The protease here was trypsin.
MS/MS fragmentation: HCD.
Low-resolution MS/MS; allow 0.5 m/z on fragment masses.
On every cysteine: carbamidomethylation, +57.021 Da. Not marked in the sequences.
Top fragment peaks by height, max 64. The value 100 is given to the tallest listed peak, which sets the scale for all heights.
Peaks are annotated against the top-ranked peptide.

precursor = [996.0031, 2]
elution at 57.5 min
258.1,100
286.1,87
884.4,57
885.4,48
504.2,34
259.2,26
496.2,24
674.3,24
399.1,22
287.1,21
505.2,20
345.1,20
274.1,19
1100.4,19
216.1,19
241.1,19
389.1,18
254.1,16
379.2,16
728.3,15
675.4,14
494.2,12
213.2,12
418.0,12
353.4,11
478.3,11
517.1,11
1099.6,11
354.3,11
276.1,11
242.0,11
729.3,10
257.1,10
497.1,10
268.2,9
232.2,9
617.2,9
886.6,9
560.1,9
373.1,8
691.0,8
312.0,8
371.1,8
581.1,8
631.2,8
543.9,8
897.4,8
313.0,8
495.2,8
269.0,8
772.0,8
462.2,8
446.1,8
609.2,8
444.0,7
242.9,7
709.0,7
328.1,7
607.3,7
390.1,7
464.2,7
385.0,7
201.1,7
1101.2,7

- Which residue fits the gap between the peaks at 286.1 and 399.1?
  A difference of 113.0 is observed; it matches leucine or isoleucine (L/I), residue mass 113.1.

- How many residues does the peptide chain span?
  The peptide has 17 residues.

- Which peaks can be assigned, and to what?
  258.1 a2; 286.1 b2; 884.4 y8; 504.2 y4; 674.3 y6; 399.1 b3; 389.1 y3; 1099.6 y10; 276.1 y2; 268.2 b2-18; 617.2 y5; 371.1 a3 or y3-18

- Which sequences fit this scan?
  WVICAFDSQPIGIDIEK (confidence 99%)

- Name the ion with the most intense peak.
  The peak at m/z 258.1 belongs to a2, i.e. the first 2 residues (WV), charge 1+, minus CO.